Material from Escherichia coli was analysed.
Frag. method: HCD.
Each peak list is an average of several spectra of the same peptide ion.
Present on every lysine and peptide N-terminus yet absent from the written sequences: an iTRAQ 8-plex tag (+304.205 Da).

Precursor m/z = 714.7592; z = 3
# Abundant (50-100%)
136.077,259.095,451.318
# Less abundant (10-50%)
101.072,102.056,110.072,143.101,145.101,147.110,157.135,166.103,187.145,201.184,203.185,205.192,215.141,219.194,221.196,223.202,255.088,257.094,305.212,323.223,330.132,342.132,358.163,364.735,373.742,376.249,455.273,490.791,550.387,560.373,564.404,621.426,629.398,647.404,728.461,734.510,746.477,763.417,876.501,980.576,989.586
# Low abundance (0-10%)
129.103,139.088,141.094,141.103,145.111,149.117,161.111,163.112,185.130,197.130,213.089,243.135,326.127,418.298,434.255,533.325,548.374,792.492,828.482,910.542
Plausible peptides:
1. ALASVYAIEDAIGIK (99%)
PTMs: only the fixed ones | Calculated monoisotopic mass: 2141.2557 Da | Bonds covered: 9 of 14 | Stretches of unproven order: L2-A3, Y6-A7, I8-A11
Fragment ions: 451.318 is y1; 136.077 is immonium Y; 621.426 is y3; 980.576 is b7; 746.477 is b5; 305.212 is tag ion; 647.404 is b4; 376.249 is b1; 560.373 is b3; 564.404 is y2; 629.398 is b4-H2O; 102.056 is immonium E; 358.163 is internal IED; 728.461 is b5-H2O; 734.510 is y4